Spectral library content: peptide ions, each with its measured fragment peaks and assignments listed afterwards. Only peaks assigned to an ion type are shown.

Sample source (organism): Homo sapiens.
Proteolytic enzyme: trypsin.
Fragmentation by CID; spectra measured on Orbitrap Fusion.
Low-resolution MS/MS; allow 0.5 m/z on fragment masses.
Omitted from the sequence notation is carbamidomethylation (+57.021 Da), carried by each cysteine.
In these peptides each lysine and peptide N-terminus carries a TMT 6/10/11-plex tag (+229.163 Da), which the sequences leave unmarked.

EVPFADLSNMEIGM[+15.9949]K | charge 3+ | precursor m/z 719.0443
- 376.19 | 0.252 = y1
- 458.26 | 0.267 = b2
- 459.19 | 0.085 = b2 iso1
- 501.38 | 0.200 = b7++
- 523.25 | 0.224 = y2
- 524.23 | 0.083 = y2 iso1
- 534.37 | 0.068 = y7++
- 544.93 | 0.168 = b8++
- 562.17 | 0.083 = y3-H2O
- 580.26 | 1.000 = y3
- 581.22 | 0.350 = y3 iso1
- 601.94 | 0.091 = b9++
- 667.49 | 0.741 = b10++
- 693.32 | 0.381 = y4
- 694.33 | 0.164 = y4 iso1
- 702.32 | 0.096 = b4
- 713.22 | 0.112 = parent-H2O+++
- 731.96 | 0.647 = b11++
- 773.36 | 0.094 = b5
- 788.57 | 0.656 = b12++
- 804.48 | 0.059 = y5-H2O
- 817.34 | 0.360 = b13++
- 822.43 | 0.391 = y5
- 823.40 | 0.159 = y5 iso1
- 888.43 | 0.133 = b6
- 889.35 | 0.094 = b6 iso1
- 953.33 | 0.092 = y6
- 1001.48 | 0.133 = b7
- 1002.50 | 0.097 = b7 iso1
- 1088.48 | 0.063 = b8
Estimated probability: 0.99

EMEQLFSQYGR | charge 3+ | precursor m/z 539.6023
- 374.06 | 0.093 = b4++
- 379.21 | 0.224 = y6++
- 395.19 | 0.165 = y3
- 427.18 | 0.111 = y7-NH3++ or y7-H2O++
- 430.79 | 0.307 = b5++
- 504.24 | 0.570 = b6++
- 523.28 | 0.180 = y4
- 533.76 | 1.000 = parent-H2O+++
- 547.71 | 0.174 = b7++
- 610.21 | 0.494 = y5
- 611.10 | 0.077 = y5 iso1
- 611.84 | 0.109 = b8++
- 747.28 | 0.267 = b4
- 748.35 | 0.065 = b4 iso1
- 757.27 | 0.405 = y6
- 758.22 | 0.070 = y6 iso1
- 860.32 | 0.291 = b5
- 861.51 | 0.091 = b5 iso1
Estimated probability: 0.99

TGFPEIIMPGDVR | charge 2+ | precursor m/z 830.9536
- 274.14 | 0.312 = y2
- 388.12 | 0.044 = b2
- 507.29 | 0.102 = a3
- 515.19 | 0.040 = y9++
- 535.35 | 0.147 = b3
- 543.24 | 0.071 = y5
- 674.22 | 0.071 = y6
- 761.33 | 0.054 = b5
- 822.05 | 0.124 = parent-H2O++
- 874.31 | 0.106 = b6
- 900.41 | 0.075 = y8
- 987.46 | 0.112 = b7
- 1118.52 | 0.128 = b8
- 1126.58 | 0.354 = y10
- 1273.55 | 0.032 = y11
- 1330.55 | 0.039 = y12
- 1387.63 | 1.000 = b11
- 1388.69 | 0.150 = b11 iso1
Estimated probability: 0.99

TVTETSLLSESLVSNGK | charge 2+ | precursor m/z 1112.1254
- 430.15 | 0.282 = b2
- 634.28 | 0.206 = y4
- 660.33 | 0.214 = b4
- 733.29 | 0.257 = y5
- 761.21 | 0.319 = b5
- 848.52 | 0.301 = b6
- 933.44 | 0.675 = y7
- 934.49 | 0.477 = y7 iso1
- 943.54 | 0.208 = b7-H2O
- 944.57 | 0.117 = b7-H2O iso1
- 1074.49 | 0.336 = b8
- 1149.64 | 1.000 = y9
- 1150.65 | 0.717 = y9 iso1
- 1161.65 | 0.185 = b9
- 1262.56 | 0.439 = y10
- 1263.65 | 0.333 = y10 iso1
- 1290.67 | 0.144 = b10
- 1462.61 | 0.132 = y12 or a12
- 1472.74 | 0.217 = b12-H2O
- 1589.71 | 0.228 = b13
Estimated probability: 0.99